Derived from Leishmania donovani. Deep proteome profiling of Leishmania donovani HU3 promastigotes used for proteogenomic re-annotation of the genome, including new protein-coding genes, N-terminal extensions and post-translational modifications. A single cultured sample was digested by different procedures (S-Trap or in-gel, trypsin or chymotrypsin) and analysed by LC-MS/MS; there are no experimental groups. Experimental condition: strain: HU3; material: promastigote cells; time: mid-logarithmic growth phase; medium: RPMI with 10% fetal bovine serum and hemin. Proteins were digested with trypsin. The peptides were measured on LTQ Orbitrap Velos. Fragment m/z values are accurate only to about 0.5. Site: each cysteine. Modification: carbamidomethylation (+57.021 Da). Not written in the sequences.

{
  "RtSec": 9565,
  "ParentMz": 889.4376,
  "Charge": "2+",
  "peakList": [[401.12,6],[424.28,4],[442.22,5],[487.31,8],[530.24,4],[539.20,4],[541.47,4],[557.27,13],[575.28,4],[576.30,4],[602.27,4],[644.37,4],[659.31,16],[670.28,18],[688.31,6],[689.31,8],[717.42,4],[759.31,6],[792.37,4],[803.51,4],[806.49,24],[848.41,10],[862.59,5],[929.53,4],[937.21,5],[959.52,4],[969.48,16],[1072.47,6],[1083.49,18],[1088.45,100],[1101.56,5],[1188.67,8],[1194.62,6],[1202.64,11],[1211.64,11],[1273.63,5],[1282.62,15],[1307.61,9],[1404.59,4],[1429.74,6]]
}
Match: FNSFAQNYFGDLGAVK (near certain)
Formula: C83H116N20O24
Calculated monoisotopic mass: 1776.8471 Da
Precursor mass error: +7.6 ppm
Intensity explained: 37%
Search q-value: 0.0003
Observed mass: 1776.861 Da
Order not shown by the fragments: F1-S3, G13-K16
Labelled peaks: 487.31 is y5+; 602.27 is y6+; 659.31 is y7+; 806.49 is y8+; 969.48 is y9+; 1083.49 is y10+; 1211.64 is y11+; 1282.62 is y12+; 1429.74 is y13+; 1404.59 is b12+; 1194.62 is y11-NH3+; 792.37 is b7-NH3+; 1101.56 is b9-H2O+; 1273.63 is b11-H2O+; 539.20 is a5+